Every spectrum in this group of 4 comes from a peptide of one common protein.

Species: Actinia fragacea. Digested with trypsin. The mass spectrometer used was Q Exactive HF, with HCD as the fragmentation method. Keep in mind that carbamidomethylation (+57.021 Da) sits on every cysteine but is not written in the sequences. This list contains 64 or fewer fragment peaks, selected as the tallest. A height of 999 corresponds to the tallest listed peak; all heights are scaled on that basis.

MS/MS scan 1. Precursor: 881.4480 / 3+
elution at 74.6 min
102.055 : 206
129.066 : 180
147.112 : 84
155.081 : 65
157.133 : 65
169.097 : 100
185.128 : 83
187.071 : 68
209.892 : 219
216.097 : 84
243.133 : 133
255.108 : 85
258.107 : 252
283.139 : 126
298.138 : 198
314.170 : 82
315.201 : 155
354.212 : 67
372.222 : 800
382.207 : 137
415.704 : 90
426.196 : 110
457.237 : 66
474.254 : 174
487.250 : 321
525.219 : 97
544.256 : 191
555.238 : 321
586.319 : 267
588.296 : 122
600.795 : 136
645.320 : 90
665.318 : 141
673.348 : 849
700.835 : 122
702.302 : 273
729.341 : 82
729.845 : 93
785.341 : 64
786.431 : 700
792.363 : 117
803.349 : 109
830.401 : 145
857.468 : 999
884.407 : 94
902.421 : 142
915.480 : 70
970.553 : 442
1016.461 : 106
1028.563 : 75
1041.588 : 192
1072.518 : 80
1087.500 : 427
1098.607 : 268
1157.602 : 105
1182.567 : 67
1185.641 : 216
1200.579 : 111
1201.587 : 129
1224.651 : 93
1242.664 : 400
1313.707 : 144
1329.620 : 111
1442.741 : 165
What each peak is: y(1) at 147.112 | y(3) at 315.201 | y(4) at 372.222 | y(5) at 487.250 | y(6) at 586.319 | y(7) at 673.348 | y(8) at 786.431 | y(9) at 857.468 | y(10) at 970.553 | y(11) at 1041.588 | y(12) at 1098.607 | y(13) at 1185.641 | y(14) at 1242.664 | y(15) at 1313.707 | y(16) at 1442.741 | b(2) at 129.066 | b(3) at 258.107 | b(5) at 426.196 | b(6) at 555.238 | b(7) at 702.302 | b(8) at 803.349 | b(9) at 902.421 | b(10) at 1016.461 | b(11) at 1087.500 | b(12) at 1200.579 | b(13) at 1329.620 | y(4)-H2O at 354.212 | y(14)-H2O at 1224.651 | b(8)-H2O at 785.341 | b(9)-H2O at 884.407 | b(12)-H2O at 1182.567 | internal-GP at 155.081 | internal-AL-CO at 157.133 | internal-PA at 169.097 | internal-AL at 185.128 | internal-GE at 187.071 | internal-AGS at 216.097 | internal-LE at 243.133 | internal-EPA at 298.138 | internal-ALE at 314.170 | internal-PAEFTV at 645.320 | immonium E at 102.055 | b(12) 13C at 1201.587
Ranked matches:
* AGEPAEFTVNALEAGSGALALSVDGPAK: very strong

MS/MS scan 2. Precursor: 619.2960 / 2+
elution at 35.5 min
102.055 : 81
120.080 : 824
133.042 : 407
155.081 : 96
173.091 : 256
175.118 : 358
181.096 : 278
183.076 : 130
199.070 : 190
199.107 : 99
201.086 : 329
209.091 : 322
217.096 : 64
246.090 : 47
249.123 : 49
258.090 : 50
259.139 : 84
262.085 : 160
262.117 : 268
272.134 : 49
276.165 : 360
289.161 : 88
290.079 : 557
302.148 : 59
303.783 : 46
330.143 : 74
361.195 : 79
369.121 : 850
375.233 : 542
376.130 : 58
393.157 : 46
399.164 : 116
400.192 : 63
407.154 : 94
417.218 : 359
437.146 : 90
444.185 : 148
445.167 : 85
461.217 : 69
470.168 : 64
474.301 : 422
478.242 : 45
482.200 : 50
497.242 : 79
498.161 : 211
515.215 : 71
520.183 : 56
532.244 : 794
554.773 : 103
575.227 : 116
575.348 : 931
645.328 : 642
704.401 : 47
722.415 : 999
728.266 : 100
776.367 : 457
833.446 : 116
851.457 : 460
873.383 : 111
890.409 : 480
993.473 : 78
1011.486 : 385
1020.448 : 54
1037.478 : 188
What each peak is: y(1) at 175.118 | y(2) at 276.165 | y(3) at 375.233 | y(4) at 474.301 | y(5) at 575.348 | y(6) at 722.415 | y(7) at 851.457 | y(8) at 1011.486 | y(9)++ at 554.773 | y(2)-NH3 at 259.139 | y(6)-H2O at 704.401 | y(7)-H2O at 833.446 | y(8)-H2O at 993.473 | y(8)-H2O++ at 497.242 | b(2)-H2O at 209.091 | b(3)-H2O at 369.121 | b(4)-H2O at 498.161 | a(1) at 102.055 | a(2) at 199.107 | internal-FT at 249.123 | internal-PC at 258.090 | internal-CE-CO at 262.085 | internal-CE at 290.079 | internal-CEF at 437.146 | immonium F at 120.080 | immonium C(cam) at 133.042
Ranked matches:
* EPCEFTVVTR: very strong

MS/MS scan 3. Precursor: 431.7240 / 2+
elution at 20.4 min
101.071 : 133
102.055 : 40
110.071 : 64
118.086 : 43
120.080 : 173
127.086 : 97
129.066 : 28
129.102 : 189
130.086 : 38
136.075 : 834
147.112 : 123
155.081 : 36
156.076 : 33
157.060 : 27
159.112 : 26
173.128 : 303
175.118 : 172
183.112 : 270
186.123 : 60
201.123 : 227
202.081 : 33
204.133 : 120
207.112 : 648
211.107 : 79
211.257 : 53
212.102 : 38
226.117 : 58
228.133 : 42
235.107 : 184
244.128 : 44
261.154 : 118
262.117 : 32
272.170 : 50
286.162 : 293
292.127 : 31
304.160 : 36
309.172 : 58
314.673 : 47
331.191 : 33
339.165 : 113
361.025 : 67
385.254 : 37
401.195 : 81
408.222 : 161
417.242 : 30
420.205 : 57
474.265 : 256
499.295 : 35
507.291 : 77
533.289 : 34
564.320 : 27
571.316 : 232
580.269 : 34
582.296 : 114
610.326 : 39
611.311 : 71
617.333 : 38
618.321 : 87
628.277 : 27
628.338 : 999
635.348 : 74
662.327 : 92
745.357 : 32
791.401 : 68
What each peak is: y(1) at 175.118 | y(2) at 304.160 | y(3) at 417.242 | y(4) at 474.265 | y(5) at 571.316 | y(5)++ at 286.162 | y(6) at 628.338 | y(6)++ at 314.673 | y(7) at 791.401 | b(2) at 235.107 | b(3) at 292.127 | y(6)-H2O at 610.326 | y(6)-NH3 at 611.311 | a(2) at 207.112 | internal-GP-CO at 127.086 | internal-GP at 155.081 | internal-GPG at 212.102 | immonium E at 102.055 | immonium Y at 136.075
Ranked matches:
* AYGPGLER: very strong

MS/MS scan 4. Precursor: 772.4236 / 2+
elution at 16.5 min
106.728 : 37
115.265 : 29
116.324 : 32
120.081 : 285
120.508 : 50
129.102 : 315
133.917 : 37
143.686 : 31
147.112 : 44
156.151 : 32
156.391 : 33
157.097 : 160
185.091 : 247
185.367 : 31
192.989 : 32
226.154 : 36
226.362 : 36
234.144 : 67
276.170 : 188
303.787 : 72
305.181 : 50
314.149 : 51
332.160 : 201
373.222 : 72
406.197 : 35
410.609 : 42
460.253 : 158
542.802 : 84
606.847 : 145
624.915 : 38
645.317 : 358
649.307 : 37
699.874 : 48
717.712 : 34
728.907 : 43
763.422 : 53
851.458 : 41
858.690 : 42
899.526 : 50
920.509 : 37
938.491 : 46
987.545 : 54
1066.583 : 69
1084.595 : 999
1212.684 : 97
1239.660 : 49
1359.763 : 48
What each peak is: y(1) at 147.112 | y(2) at 234.144 | y(3) at 305.181 | y(7) at 645.317 | y(10) at 987.545 | y(11) at 1084.595 | y(11)++ at 542.802 | y(12) at 1212.684 | y(12)++ at 606.847 | y(13) at 1359.763 | y(14)++ at 728.907 | b(2) at 185.091 | b(3) at 332.160 | b(4) at 460.253 | b(8) at 899.526 | b(12) at 1239.660 | y(1)-H2O at 129.102 | y(11)-H2O at 1066.583 | b(3)-H2O at 314.149 | a(2) at 157.097 | parent-H2O++ at 763.422 | internal-KP at 226.154 | internal-FK at 276.170 | internal-PFK at 373.222 | immonium F at 120.081
Ranked matches:
* SPFKPTIKPAGDASK: very strong

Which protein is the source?
Filamin-A-like (LOC116305872, A0A6P8IWE9, Actinia tenebrosa).